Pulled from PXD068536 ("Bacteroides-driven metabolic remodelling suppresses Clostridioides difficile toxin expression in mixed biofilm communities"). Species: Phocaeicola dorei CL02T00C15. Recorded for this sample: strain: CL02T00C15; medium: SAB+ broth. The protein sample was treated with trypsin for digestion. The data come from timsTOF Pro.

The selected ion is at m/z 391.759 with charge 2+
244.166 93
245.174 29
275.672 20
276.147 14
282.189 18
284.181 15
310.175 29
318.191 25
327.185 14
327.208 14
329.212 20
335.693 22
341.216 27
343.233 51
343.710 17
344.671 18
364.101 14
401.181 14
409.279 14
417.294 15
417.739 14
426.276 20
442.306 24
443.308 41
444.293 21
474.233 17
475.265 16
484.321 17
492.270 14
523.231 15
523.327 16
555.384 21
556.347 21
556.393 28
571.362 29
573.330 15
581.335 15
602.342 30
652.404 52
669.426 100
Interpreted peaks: 244.17 [y2]; 343.23 [y3]; 442.31 [y4]; 555.38 [y5]; 669.43 [y6]; 341.22 [b3]; 652.40 [y6-NH3]; 409.28 [int(LVVP)]
Top candidate: INLVVPK (prob. 99%)
Modified residues: none | Formula: C37H67N9O9 | Cleavages seen: 5 of 6 | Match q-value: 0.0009 | Source protein: Uncharacterized protein (DWW04_13120, A0A412Z5F3) | Taxon: Phocaeicola dorei